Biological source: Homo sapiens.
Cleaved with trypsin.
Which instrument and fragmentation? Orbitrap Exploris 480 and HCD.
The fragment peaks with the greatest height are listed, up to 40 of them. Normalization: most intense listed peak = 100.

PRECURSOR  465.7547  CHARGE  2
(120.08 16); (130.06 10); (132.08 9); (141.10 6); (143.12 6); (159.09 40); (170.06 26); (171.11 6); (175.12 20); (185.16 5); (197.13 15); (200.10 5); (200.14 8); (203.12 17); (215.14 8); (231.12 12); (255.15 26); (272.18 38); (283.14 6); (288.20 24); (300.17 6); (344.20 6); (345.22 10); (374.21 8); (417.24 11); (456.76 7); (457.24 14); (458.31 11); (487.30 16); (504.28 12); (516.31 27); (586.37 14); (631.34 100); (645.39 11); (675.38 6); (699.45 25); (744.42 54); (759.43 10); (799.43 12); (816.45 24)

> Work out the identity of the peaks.
175.12: y1, 417.24: y3, 516.31: y4, 631.34: y5, 744.42: y6, 300.17: b2, 272.18: a2, 457.24: parent-NH3++, 159.09: immonium W

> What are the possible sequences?
WLDVIER 99%
Likely also present: MVLVLGAAR, 2+, precursor 465.28. Ions: 231.12: b2, 344.20: b3, 374.21: y4, 487.30: y5, 586.37: y6, 699.45: y7